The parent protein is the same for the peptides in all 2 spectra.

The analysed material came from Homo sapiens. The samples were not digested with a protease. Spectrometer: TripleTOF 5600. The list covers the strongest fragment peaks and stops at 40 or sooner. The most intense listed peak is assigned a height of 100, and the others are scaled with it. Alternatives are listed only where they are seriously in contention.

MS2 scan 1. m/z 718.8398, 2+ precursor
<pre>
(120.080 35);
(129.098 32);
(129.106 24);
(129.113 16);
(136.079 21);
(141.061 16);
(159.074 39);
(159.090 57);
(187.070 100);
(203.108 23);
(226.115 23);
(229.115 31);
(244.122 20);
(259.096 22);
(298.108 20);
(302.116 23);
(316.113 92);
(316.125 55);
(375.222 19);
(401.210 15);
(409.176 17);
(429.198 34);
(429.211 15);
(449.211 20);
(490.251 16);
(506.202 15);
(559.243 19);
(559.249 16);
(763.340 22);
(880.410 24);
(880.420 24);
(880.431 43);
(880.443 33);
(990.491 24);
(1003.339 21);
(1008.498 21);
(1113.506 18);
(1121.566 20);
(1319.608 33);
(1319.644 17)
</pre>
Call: GEELQGFWDKEV (almost certain, 99%)
Peak labels: y3 at 375.222 | y4 at 490.251 | y7 at 880.420 | y8 at 1008.498 | y9 at 1121.566 | b2 at 187.070 | b3 at 316.113 | b4 at 429.198 | b11 at 1319.608 | y2-H2O at 229.115 | b3-H2O at 298.108 | a2 at 159.074 | EE internal at 259.096 | WD internal at 302.116 | GFWD internal at 506.202 | WDKE internal at 559.249 | F immonium at 120.080 | W immonium at 159.090

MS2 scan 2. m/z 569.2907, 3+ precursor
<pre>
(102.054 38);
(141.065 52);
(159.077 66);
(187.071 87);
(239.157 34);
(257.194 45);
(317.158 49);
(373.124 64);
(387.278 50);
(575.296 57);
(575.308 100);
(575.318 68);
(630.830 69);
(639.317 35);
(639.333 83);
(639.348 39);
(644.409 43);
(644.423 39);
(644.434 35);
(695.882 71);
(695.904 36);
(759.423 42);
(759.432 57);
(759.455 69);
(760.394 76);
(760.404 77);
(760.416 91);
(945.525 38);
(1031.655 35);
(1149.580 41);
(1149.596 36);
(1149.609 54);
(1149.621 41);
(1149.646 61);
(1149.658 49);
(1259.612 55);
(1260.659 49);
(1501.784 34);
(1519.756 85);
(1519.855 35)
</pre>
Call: GEELQGFWDKEVLR (almost certain, 99%)
Peak labels: y3 at 387.278 | y5 at 644.409 | y6 at 759.432 | y7 at 945.525 | y9 at 1149.609 | y9++ at 575.308 | y10++ at 639.333 | y11++ at 695.882 | y12 at 1519.756 | y12++ at 760.394 | b2 at 187.071 | y10-NH3 at 1260.659 | y10-NH3++ at 630.830 | y12-H2O at 1501.784 | a2 at 159.077 | E immonium at 102.054

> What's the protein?
ATP-binding cassette sub-family C member 4 (ABCC4, O15439).

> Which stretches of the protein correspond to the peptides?
GEELQGFWDKEV (57-68), GEELQGFWDKEVLR (57-70).

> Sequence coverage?
Residue count: 14 covered of 1325 total (1%).